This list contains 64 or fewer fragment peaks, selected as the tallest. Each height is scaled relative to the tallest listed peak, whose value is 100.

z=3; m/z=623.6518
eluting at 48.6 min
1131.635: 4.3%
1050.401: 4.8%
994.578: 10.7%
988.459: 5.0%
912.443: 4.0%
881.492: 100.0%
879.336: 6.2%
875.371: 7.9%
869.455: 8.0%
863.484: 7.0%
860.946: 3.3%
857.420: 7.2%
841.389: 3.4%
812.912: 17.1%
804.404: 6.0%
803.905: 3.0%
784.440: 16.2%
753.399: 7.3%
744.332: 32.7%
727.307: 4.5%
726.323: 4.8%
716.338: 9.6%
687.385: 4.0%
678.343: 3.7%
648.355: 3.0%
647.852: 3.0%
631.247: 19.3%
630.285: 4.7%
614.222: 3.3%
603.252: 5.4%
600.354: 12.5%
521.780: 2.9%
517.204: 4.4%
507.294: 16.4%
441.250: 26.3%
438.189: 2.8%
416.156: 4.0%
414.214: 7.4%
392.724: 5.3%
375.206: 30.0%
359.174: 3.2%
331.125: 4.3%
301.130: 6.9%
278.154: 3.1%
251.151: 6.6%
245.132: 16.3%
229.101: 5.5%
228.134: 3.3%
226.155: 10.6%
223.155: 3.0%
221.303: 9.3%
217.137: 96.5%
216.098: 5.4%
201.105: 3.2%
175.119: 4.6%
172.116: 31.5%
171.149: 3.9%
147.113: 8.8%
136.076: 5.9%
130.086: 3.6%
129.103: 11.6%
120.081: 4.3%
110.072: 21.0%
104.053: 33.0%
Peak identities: 147.113 y1, 278.154 y2, 375.206 y3, 600.354 y5, 687.385 y6, 784.440 y7, 392.724 y7^2+, 881.492 y8, 441.250 y8^2+, 994.578 y9, 1131.635 y10, 647.852 y11^2+, 812.912 y14^2+, 869.455 y15^2+, 245.132 b2, 359.174 b3, 875.371 b7, 438.189 b7^2+, 988.459 b8, 129.103 y1-18, 130.086 y1-17, 863.484 y8-18, 803.905 y14-18^2+, 804.404 y14-17^2+, 860.946 y15-17^2+, 217.137 a2, 201.105 int(PM-28), 216.098 int(NT), 223.155 int(HL-28), 226.155 int(PK), 228.134 int(LN), 229.101 int(PM), 251.151 int(HL), 301.130 int(YH), 331.125 int(NTN(deam)), 414.214 int(YHL), 416.156 int(N(deam)YH), 507.294 int(PPSPK), 517.204 int(TN(deam)YH), 104.053 immonium M, 110.072 immonium H, 136.076 immonium Y, 648.355 y11^2+ isotope
Candidates, best first: {"MLNTN(deam)YHLPPSPKPMK": "highly likely, 90%", "MLN(deam)TNYHLPPSPKPMK": "less likely, 10%"}
Too few site-determining ions to place the modification firmly.
Chemical formula: C84H133N21O23S2
Theoretical neutral mass: 1867.9325 Da
Precursor mass error: +0.6 ppm
Share of listed intensity explained: 76%
Bond coverage: 13 of 15

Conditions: The sample under study is from Homo sapiens. Protease for the digest: trypsin. The fragments were produced by HCD.